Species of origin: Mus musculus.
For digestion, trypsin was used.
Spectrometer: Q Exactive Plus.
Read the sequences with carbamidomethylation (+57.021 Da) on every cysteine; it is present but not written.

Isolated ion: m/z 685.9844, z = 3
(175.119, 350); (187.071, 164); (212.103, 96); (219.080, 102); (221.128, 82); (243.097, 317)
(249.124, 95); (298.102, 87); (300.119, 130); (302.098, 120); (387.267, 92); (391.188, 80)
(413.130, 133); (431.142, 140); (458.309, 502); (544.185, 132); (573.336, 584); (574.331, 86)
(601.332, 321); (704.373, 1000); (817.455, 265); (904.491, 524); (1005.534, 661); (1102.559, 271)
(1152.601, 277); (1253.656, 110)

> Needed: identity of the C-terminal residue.
Arginine, i.e. R.

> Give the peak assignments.
175.119	y1
387.267	y3
458.309	y4
573.336	y5
704.373	y6
817.455	y7
904.491	y8
1005.534	y9
1152.601	y10
1253.656	y11
243.097	b2
300.119	b3
544.185	b5
187.071	EG internal
221.128	TF-CO internal
249.124	TF internal
302.098	GED internal
431.142	EGED internal

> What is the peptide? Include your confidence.
(ac)-AEGEDMQTFTSIMDALVR
Confidence in the match: 99%
Close rivals: none in contention

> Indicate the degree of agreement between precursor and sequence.
The m/z calculates to 685.9836, so the error is +1.2 ppm.

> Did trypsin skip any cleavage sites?
None.

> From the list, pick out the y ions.
y1, y3, y4, y5, y6, y7, y8, y9, y10 and y11.

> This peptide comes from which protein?
Tripartite motif-containing protein 46 (Trim46, Q7TNM2), residues 2 to 19.